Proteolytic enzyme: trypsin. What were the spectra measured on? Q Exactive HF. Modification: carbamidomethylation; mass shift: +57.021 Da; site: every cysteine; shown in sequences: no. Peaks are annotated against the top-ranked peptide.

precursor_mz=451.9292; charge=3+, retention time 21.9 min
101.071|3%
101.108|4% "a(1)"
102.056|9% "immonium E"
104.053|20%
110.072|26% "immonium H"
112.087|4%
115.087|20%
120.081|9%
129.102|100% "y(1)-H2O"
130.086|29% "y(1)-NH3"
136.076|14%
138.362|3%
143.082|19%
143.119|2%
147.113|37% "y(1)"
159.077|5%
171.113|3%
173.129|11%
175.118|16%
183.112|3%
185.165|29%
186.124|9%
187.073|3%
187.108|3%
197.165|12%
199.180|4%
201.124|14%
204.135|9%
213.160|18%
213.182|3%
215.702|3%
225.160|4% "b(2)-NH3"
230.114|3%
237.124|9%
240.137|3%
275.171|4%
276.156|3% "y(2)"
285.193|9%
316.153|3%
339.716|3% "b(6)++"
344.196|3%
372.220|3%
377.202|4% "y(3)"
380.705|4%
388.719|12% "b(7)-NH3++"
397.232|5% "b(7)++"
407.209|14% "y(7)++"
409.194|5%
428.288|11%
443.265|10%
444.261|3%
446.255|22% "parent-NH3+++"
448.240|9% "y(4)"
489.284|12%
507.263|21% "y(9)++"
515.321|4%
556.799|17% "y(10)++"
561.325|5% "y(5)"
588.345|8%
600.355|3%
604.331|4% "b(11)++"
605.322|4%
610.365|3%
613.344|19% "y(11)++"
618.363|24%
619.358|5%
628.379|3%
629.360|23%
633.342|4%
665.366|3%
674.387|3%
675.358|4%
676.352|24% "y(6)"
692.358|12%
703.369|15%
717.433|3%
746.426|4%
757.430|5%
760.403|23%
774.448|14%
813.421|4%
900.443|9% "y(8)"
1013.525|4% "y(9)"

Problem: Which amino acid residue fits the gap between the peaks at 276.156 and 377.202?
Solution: With a residue mass of 101.048, threonine (T) matches the gap of 101.046.

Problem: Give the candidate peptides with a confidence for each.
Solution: KLVLSHDLATEK (0.99)